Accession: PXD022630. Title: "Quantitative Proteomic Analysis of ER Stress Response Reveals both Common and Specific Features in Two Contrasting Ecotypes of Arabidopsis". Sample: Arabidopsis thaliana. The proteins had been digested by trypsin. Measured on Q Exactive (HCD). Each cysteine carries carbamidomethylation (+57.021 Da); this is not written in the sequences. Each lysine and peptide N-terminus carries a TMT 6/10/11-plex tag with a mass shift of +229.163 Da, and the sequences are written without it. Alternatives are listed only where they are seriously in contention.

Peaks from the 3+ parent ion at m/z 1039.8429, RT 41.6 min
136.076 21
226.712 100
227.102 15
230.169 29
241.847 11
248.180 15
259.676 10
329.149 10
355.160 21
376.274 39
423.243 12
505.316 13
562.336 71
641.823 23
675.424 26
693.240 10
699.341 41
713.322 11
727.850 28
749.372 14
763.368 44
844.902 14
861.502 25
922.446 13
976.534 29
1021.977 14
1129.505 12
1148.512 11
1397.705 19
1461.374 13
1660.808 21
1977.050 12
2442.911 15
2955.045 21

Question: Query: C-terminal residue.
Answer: Lysine (K)

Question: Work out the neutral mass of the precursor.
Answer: In daltons, 3116.507, from (m/z − 1.00728) × 3.

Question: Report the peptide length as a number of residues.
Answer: A total of 23 residues.

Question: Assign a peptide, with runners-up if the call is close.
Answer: {"GGRPEFFFDDGAYPEQVDWIGQ[Deamidated]K": "almost certain"}

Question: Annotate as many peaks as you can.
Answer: 136.076 imm Y, 227.102 int(PE), 230.169 tag ion, 355.160 int(PEQ), 376.274 y1, 505.316 y2, 562.336 y3, 641.823 b9^2, 675.424 y4, 699.341 b10^2, 727.850 b11^2, 763.368 b12^2, 844.902 b13^2, 861.502 y5, 976.534 y6, 1021.977 b16^2

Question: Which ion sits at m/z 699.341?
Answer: The signal at m/z 699.341 corresponds to b10^2, namely the first 10 residues (GGRPEFFFDD), charge 2+.

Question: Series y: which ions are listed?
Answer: y1, y2, y3, y4, y5 and y6.